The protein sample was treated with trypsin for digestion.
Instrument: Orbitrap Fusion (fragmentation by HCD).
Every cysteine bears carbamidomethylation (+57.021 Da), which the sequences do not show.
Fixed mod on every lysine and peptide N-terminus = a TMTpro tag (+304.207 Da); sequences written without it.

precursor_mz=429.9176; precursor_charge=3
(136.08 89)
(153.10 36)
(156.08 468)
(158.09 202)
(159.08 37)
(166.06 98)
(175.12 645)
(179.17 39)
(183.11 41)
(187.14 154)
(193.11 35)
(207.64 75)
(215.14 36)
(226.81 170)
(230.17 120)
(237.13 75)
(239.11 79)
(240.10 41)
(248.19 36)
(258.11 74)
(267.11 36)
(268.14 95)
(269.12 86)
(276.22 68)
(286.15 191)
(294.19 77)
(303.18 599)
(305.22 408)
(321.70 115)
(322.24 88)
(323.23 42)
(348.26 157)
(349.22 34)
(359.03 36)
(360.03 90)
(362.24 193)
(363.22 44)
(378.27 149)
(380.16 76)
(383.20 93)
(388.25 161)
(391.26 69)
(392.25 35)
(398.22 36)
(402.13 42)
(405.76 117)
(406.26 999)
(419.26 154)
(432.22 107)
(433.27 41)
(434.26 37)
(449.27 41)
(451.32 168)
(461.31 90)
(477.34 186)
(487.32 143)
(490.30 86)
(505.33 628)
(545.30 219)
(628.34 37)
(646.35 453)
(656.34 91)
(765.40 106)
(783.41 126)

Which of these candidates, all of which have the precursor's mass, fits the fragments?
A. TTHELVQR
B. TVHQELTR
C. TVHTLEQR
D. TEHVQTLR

C; TVHTLEQR.

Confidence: 0.99
Fragment matches: 158.09 = y1-NH3, 175.12 = y1, 187.14 = int TL-CO, 215.14 = int TL, 237.13 = int VH, 239.11 = int HT, 240.10 = int EQ-H2O, 258.11 = int EQ, 286.15 = y2-NH3, 303.18 = y2, 305.22 = cleaved tag, 321.70 = b3++, 363.22 = b4-H2O++, 378.27 = a1, 383.20 = y6-H2O++, 406.26 = b1, 432.22 = y3, 477.34 = a2, 487.32 = b2-H2O, 505.33 = b2, 545.30 = y4, 628.34 = y5-H2O, 646.35 = y5, 765.40 = y6-H2O, 783.41 = y6